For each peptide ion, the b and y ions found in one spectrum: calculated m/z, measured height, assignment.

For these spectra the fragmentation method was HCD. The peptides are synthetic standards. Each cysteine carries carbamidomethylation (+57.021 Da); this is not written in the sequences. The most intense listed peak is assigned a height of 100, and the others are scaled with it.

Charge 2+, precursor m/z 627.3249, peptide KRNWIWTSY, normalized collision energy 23
182.081; 95 y1 | 269.113; 56 y2 | 285.203; 3 b2 | 370.161; 36 y3 | 399.246; 4 b3 | 442.748; 21 b6 2+ | 493.272; 100 b7 2+ | 536.788; 96 b8 2+ |
556.240; 40 y4 | 585.326; 10 b4 | 669.324; 4 y5 | 698.410; 80 b5 | 884.489; 78 b6 | 985.537; 32 b7 | 1125.548; 6 y8

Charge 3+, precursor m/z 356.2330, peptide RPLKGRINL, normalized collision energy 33
132.102; 17 y1 | 246.145; 5 y2 | 254.161; 82 b2 | 354.735; 39 b6 2+ | 367.245; 51 b3 | 411.277; 6 b7 2+ | 468.299; 57 b8 2+ | 495.340; 5 b4 |
515.330; 3 y4 | 552.362; 7 b5 | 572.352; 100 y5 | 700.446; 29 y6 | 813.531; 5 y7 | 910.583; 3 y8

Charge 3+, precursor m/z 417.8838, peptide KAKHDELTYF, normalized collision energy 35
166.086; 100 y1 | 200.139; 2 b2 | 233.150; 1 b4 2+ | 290.664; 1 b5 2+ | 328.234; 2 b3 | 329.150; 4 y2 | 355.185; 5 b6 2+ | 411.727; 7 b7 2+ |
462.251; 9 b8 2+ | 465.293; 1 b4 | 543.783; 1 b9 2+ | 580.320; 2 b5 | 709.363; 3 b6 | 822.447; 2 b7 | 923.495; 3 b8

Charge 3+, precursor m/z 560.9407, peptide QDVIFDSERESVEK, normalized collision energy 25
147.113; 4 y1 | 244.093; 6 b2 | 276.155; 1 y2 | 343.161; 5 b3 | 438.725; 1 y7 2+ | 456.245; 1 b4 | 462.256; 1 y4 | 482.241; 13 y8 2+ |
539.754; 23 y9 2+ | 613.288; 100 y10 2+ | 669.830; 50 y11 2+ | 719.365; 25 y12 2+ | 767.855; 2 b13 2+ | 776.878; 9 y13 2+

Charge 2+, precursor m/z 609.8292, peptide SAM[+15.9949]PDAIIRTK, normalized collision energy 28
147.113; 2 y1 | 159.076; 6 b2 | 248.160; 1 y2 | 306.112; 16 b3 | 404.262; 4 y3 | 408.751; 1 y7 2+ | 457.277; 12 y8 2+ | 517.346; 6 y4 |
518.192; 1 b5 | 530.795; 22 y9 2+ | 566.313; 2 y10 2+ | 589.229; 1 b6 | 630.430; 5 y5 | 701.467; 13 y6 | 702.313; 1 b7 | 815.397; 1 b8 |
816.494; 5 y7 | 913.547; 100 y8 | 971.498; 1 b9 | 1060.582; 2 y9 | 1072.546; 1 b10

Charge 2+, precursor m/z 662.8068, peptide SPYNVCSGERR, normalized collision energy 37
175.119; 100 y1 | 185.092; 58 b2 | 331.220; 35 y2 | 348.155; 25 b3 | 382.677; 3 y6 2+ | 432.211; 3 y7 2+ | 462.198; 44 b4 | 489.233; 19 y8 2+ |
517.284; 3 y4 | 561.267; 19 b5 | 570.764; 18 y9 2+ | 575.751; 3 b10 2+ | 604.316; 26 y5 | 619.291; 49 y10 2+ | 721.297; 4 b6 | 764.347; 25 y6 |
863.415; 8 y7 | 977.458; 16 y8 | 994.393; 6 b9 | 1140.521; 9 y9 | 1150.495; 9 b10